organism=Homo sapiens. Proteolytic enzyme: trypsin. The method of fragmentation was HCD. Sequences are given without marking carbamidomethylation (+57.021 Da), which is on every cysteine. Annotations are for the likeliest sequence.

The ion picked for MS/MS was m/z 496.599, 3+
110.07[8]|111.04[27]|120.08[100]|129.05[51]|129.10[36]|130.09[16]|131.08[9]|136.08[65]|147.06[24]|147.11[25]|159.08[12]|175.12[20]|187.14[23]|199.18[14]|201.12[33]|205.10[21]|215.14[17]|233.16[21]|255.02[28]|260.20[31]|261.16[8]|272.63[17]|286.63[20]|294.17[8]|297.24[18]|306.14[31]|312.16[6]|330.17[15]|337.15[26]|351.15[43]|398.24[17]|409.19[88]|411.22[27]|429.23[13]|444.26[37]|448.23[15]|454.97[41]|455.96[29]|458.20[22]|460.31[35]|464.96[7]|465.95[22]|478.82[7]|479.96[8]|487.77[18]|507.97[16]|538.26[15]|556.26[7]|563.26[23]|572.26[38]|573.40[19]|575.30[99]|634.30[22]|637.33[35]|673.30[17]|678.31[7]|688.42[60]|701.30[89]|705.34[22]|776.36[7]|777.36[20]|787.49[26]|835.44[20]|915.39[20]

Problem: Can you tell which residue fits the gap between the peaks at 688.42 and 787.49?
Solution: The residue matching the gap of 99.07 is valine (V), residue mass 99.07.

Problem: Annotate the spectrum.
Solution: 147.11 y1, 260.20 y2, 460.31 y4, 573.40 y5, 688.42 y6, 787.49 y7, 294.17 b2, 409.19 b3, 205.10 b3++, 572.26 b4, 286.63 b4++, 701.30 b5, 351.15 b5++, 915.39 b7, 458.20 b7++, 129.10 y1-H2O, 130.09 y1-NH3, 556.26 b9-H2O++, 673.30 a5, 312.16 internal-DIT-H2O, 330.17 internal-DIT, 429.23 internal-VDIT, 110.07 imm. H, 136.08 imm. Y

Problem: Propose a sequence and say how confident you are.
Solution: RHDYEVDITVLK
Est. probability: 99%